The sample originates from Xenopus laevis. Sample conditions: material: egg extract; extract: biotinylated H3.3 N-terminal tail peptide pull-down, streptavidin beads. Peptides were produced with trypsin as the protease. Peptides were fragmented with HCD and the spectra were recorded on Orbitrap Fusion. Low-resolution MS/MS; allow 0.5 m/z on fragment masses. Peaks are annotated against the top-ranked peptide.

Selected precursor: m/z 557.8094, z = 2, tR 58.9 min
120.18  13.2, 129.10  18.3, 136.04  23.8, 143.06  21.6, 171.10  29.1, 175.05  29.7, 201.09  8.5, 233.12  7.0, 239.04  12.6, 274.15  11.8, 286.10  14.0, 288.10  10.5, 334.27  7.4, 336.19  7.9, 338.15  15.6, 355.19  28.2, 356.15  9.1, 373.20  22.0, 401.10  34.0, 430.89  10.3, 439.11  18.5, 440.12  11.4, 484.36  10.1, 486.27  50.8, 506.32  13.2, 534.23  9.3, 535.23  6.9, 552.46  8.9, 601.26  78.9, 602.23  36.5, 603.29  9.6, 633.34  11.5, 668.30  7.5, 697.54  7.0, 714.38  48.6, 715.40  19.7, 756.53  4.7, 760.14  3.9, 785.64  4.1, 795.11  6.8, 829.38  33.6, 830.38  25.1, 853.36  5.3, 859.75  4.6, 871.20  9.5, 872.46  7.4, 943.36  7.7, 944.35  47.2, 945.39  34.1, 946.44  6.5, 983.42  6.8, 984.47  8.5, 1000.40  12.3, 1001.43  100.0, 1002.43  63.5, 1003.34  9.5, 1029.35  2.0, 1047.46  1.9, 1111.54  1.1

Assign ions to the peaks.
  175.05 y1
  274.15 y2
  373.20 y3
  486.27 y4
  601.26 y5
  714.38 y6
  829.38 y7
  944.35 y8
  1001.43 y9
  171.10 b2
  286.10 b3
  401.10 b4
  355.19 y3-H2O
  983.42 y9-H2O
  984.47 y9-NH3
  143.06 a2
  602.23 y5 isotope
  715.40 y6 isotope
  945.39 y8 isotope
  1002.43 y9 isotope

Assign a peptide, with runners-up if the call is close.
  LGDDIDLVVR (99%)